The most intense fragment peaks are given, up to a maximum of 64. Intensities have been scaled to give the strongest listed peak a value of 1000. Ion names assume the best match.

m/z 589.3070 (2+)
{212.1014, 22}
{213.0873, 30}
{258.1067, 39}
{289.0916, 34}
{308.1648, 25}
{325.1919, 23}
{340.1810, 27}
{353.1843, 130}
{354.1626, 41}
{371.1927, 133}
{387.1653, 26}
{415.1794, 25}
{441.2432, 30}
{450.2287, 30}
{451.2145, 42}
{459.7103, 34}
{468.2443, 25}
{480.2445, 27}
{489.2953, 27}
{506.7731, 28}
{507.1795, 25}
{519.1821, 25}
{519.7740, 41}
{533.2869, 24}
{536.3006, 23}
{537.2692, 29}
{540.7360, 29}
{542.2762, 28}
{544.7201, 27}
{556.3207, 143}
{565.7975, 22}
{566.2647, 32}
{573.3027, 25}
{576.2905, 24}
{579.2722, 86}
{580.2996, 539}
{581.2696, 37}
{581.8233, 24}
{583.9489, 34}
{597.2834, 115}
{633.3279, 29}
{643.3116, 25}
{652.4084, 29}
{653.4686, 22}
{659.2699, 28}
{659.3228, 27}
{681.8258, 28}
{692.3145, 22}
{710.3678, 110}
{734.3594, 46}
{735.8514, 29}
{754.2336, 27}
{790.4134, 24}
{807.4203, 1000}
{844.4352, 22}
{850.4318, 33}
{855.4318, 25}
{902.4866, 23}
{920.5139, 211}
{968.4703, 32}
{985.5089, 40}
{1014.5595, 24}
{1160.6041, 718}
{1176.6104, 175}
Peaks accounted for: 597.28 [y5], 807.42 [y7], 920.51 [y8], 258.11 [b2], 371.19 [b3], 468.24 [b4], 710.37 [b6], 579.27 [y5-H2O], 902.49 [y8-H2O], 353.18 [b3-H2O], 354.16 [b3-NH3], 450.23 [b4-H2O], 451.21 [b4-NH3], 850.43 [b8-H2O], 580.30 [parent-H2O++]
Proposed peptides:
  QELPLETGYK [near certain]
Modified residues: none
Monoisotopic mass: 1176.6027 Da
Mass error: -2.7 ppm
Observed mass: 1176.599 Da
Stretches of unproven order: Q1-E2, T7-K10

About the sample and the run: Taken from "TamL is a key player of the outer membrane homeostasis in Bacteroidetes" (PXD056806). Sample species: Flavobacterium johnsoniae. The study asks what the TamA-like lipoprotein TamL does in the Bacteroidota Flavobacterium johnsoniae, using an IPTG-controlled TamL depletion strain. Cells were grown with IPTG (TamL expressed) or without it (TamL depleted), and outer membrane fractions and outer membrane vesicles were compared by label-free proteomics, with lipidomics and pull-downs as further analyses. Proteins were digested with trypsin. What were the spectra measured on? timsTOF Pro.